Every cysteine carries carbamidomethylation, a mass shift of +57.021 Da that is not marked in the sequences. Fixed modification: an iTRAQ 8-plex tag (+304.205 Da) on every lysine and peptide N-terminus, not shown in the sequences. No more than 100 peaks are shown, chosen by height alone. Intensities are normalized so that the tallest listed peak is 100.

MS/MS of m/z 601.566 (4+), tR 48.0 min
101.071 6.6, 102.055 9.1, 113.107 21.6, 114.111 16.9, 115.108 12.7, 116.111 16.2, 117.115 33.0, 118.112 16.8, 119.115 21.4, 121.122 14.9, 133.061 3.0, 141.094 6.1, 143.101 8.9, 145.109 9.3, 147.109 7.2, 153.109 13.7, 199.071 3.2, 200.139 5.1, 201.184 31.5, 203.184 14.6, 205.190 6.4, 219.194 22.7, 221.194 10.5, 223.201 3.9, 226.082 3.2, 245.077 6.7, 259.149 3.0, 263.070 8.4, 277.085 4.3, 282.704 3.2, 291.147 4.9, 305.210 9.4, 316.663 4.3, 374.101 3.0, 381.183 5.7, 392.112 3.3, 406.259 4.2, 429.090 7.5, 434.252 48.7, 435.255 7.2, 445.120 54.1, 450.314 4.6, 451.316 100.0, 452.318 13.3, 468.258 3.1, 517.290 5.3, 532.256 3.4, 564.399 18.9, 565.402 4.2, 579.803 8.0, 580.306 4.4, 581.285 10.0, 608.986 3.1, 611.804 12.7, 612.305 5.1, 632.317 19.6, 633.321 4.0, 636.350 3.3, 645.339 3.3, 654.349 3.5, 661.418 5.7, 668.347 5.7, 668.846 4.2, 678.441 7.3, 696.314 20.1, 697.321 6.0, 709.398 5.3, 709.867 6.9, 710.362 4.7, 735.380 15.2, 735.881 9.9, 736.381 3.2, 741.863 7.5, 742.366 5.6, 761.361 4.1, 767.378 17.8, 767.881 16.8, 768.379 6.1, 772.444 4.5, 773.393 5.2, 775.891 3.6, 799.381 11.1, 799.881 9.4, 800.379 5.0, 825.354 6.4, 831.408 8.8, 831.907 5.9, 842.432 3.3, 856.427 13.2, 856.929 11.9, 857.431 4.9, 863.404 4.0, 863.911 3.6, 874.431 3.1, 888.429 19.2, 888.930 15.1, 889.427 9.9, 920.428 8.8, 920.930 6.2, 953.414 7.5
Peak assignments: 451.32 (y1), 434.25 (b1), 117.12 (tag reporter), 113.11 (tag reporter), 119.12 (tag reporter), 696.31 (b3), 632.32 (b3-CH4SO), 564.40 (y2), 114.11 (tag reporter), 118.11 (tag reporter), 116.11 (tag reporter), 121.12 (tag reporter), 452.32 (y1 isotope), 611.80 (b7 2+), 115.11 (tag reporter), 799.38 (b10 2+), 581.29 (b2), 889.43 (b5-CH4SO), 799.88 (b10 2+ isotope), 305.21 (whole tag), 102.06 (imm E), 920.43 (b12 2+), 953.41 (b5), 741.86 (b9 2+), 678.44 (y3), 435.26 (b1 isotope), 101.07 (imm Q), 825.35 (b4), 920.93 (b12 2+ isotope), 697.32 (b3 isotope), 668.35 (b8 2+), 661.42 (y3-NH3), 742.37 (b9 2+ isotope), 517.29 (b2-CH4SO), 612.31 (b7 2+ isotope), 800.38 (b10 2+ 2nd isotope), 406.26 (a1), 668.85 (b8 2+ isotope), 565.40 (y2 isotope), 761.36 (b4-CH4SO), 863.40 (b11 2+), 633.32 (b3-CH4SO isotope), 863.91 (b11 2+ isotope), 532.26 (int. RLM[+15.9949]D), 392.11 (int. M[+15.9949]DE), 282.70 (y2 2+), 374.10 (int. M[+15.9949]DE-H2O)
Assignment: EM[+15.9949]DEQIRLM[+15.9949]DQNLK
Confidence: 99%
PTMs: oxidation on M2 and oxidation on M9
Chemical formula: C86[13C]14H171N27[15N]2O34S2
Bonds covered: 12 of 13
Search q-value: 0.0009
From protein: Tropomyosin alpha-3 chain (Tpm3, Q63610)
Residues the ladder does not order: I6-R7

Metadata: The sample originates from Rattus rattus. Proteins digested, iTRAQ 8-plex labelled, pooled, fractionated by liquid chromatography (fractions each run separately), analysed by LC-MS/MS on LTQ Orbitrap Velos. Sample conditions: material: INS-1E insulinoma cells; strain: INS-1E. For digestion, trypsin was used. Fragmentation: HCD; instrument: LTQ Orbitrap Velos.